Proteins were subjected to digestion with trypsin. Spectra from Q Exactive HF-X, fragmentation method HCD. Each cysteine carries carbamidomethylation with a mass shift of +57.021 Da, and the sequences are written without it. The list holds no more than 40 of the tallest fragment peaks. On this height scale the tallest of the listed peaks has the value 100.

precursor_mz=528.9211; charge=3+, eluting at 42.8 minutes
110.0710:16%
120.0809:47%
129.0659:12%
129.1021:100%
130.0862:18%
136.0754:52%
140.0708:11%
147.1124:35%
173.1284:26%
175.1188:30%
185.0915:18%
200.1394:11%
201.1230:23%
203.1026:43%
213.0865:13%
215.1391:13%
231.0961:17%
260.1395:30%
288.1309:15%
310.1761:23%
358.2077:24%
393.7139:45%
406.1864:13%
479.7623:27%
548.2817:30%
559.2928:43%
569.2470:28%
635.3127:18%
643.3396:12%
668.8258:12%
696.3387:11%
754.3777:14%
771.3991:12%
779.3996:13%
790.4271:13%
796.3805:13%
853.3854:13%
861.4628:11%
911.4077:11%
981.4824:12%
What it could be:
1. TEEMLKEEGVEYK	fairly high, 90%
Elemental formula: C68H109N15O26S
Error: +1.6 ppm
Explained intensity: 37%
Backbone bonds with an ion: 5 of 12
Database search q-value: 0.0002
Residues whose order the peaks leave open: T1-E2, E3-L5, E7-E11
Interpreted peaks: [(129.1021, "y(1)-H2O"), (130.0862, "y(1)-NH3"), (136.0754, "Y immonium"), (147.1124, "y(1)"), (203.1026, "a(2)"), (213.0865, "b(2)-H2O"), (231.0961, "b(2)"), (310.1761, "y(2)"), (668.8258, "y(11)-H2O^2"), (853.3854, "y(7)"), (981.4824, "y(8)")]